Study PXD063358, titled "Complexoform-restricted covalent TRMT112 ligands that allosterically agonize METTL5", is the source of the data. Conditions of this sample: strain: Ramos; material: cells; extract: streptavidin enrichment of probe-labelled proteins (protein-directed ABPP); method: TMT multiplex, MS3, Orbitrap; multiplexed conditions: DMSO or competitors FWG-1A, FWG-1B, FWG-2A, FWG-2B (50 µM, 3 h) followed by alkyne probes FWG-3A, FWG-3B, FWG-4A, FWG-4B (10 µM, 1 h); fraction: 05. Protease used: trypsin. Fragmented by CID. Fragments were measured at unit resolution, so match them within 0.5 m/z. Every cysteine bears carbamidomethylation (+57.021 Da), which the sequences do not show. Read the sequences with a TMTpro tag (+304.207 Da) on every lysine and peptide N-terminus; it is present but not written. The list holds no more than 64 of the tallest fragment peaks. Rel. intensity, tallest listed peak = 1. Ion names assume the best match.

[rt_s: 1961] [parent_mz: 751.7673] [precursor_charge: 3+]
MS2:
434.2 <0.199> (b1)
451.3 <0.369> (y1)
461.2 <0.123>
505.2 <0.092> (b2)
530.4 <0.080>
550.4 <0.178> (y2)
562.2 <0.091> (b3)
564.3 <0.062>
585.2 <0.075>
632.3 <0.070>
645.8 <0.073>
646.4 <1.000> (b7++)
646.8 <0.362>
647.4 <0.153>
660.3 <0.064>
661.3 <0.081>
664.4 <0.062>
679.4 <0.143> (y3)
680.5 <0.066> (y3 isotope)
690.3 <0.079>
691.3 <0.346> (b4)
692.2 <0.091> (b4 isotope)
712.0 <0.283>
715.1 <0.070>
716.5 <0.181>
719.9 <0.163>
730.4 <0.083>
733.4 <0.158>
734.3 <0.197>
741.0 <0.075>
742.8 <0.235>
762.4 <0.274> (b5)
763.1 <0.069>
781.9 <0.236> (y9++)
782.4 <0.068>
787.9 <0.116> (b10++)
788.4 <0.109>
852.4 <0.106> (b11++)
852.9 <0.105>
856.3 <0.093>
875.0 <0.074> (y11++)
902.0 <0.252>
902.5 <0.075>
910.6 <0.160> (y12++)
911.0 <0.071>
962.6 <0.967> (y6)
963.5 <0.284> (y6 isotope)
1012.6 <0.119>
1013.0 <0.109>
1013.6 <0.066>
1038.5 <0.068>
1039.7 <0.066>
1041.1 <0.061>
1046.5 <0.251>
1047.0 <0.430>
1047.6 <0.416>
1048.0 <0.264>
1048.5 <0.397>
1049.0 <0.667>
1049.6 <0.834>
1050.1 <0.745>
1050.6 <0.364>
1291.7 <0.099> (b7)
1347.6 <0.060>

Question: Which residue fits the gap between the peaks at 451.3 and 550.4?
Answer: Gap of 99.1 observed, consistent with residue mass 99.1 for valine (V).

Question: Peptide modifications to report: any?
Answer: Negative.

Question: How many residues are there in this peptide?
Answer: It has 13 residues.

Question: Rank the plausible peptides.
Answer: EAGEAPKPGEEVK [secure, 99%]

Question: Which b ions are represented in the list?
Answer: b1, b2, b3, b4, b5, b7, b10 and b11.